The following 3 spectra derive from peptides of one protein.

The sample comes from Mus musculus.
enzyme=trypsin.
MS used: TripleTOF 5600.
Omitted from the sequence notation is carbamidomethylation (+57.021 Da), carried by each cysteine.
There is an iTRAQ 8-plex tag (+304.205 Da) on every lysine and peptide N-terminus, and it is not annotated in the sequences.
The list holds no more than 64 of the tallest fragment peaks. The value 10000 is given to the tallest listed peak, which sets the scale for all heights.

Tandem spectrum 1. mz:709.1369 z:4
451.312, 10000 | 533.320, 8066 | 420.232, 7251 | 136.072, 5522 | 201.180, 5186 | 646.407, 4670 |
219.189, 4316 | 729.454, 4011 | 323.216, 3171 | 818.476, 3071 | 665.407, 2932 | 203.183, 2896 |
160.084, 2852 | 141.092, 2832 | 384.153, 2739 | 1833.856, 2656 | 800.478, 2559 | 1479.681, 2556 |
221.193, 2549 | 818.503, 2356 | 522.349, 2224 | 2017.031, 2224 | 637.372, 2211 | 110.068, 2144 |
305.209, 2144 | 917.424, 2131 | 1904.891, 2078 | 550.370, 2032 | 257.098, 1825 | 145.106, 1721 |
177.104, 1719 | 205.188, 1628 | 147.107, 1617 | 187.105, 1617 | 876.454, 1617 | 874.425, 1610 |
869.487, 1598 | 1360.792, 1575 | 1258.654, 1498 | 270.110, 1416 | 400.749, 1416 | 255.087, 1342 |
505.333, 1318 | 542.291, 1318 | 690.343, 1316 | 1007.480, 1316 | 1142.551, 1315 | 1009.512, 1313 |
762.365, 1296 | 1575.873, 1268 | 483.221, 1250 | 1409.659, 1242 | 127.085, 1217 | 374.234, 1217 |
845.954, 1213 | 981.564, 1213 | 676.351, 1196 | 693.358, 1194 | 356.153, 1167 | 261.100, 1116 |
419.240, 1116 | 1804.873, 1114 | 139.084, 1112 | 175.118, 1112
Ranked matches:
- DLLTAYYDVDYEKNAK, probability 0.99
Peak annotations: imm(Y) (136.072), whole tag (305.209), b1 (420.232), y1 (451.312), a2 (505.333), y2 (522.349), b2 (533.320), b3 (646.407), b4-H2O (729.454), b5-H2O (800.478), b5 (818.503), b6 (981.564), y6 (1360.792)

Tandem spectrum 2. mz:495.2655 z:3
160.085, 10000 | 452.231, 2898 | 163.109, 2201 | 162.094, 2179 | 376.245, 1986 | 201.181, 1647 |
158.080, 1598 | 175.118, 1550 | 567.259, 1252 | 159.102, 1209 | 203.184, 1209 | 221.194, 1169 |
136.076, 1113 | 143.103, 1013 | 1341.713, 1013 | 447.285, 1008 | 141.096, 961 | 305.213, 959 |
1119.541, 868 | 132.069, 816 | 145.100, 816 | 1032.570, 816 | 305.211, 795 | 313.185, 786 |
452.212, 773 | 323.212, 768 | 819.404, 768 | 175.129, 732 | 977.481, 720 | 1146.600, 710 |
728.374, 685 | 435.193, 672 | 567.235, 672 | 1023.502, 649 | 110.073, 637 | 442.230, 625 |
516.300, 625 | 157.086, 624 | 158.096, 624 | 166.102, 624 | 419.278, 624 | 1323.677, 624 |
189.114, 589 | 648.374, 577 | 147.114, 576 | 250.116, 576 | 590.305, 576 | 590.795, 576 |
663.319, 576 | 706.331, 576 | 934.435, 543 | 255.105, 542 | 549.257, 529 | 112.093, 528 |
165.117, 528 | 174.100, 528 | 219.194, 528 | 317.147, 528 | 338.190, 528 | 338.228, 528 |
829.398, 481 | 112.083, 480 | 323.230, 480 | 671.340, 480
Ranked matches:
- AASNLRDNYR, probability 0.99
Peak annotations: imm(Y) (136.076), y1 (175.118), whole tag (305.211), b1 (376.245), y3-NH3 (435.193), b2 (447.285), y3 (452.231), b3-H2O (516.300), y4 (567.259), b4 (648.374), y5-NH3 (706.331), y6-NH3 (819.404), b7 (1032.570), b8 (1146.600)

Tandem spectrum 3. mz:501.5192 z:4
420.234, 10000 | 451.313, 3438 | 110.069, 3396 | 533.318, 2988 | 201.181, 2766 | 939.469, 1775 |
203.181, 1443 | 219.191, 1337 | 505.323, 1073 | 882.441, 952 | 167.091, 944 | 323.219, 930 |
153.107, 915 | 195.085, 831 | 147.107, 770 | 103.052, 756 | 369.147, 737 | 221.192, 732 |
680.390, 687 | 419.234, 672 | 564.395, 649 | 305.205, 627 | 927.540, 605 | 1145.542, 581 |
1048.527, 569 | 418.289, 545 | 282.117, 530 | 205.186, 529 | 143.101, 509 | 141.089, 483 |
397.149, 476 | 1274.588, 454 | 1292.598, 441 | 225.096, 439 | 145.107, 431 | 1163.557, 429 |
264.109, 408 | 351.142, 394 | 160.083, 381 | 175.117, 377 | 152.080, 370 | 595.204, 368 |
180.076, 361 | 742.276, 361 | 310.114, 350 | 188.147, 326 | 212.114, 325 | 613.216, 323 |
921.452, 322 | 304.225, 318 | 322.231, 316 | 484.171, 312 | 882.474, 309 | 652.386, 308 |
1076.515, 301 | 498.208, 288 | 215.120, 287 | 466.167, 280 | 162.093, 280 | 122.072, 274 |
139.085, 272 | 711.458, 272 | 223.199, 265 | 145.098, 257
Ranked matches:
- DLFSDGHSEFLK, probability 0.99
Peak annotations: imm(H) (110.069), internal GH-CO (167.091), internal GH (195.085), internal HS (225.096), internal GHS (282.117), b1 (420.234), y1 (451.313), a2 (505.323), b2 (533.318), y2 (564.395), a3 (652.386), b3 (680.390), y3 (711.458), b5 (882.441), b6-H2O (921.452), y5 (927.540), b6 (939.469), a7 (1048.527), b7 (1076.515), b8-H2O (1145.542), b8 (1163.557), b9-H2O (1274.588), b9 (1292.598)

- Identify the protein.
  Protein disulfide-isomerase A3 (Pdia3, P27773).

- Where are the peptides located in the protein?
  DLFSDGHSEFLK (162-173), AASNLRDNYR (174-183), DLLTAYYDVDYEKNAK (259-274).

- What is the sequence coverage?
  38 of 505 residues, which is 8%.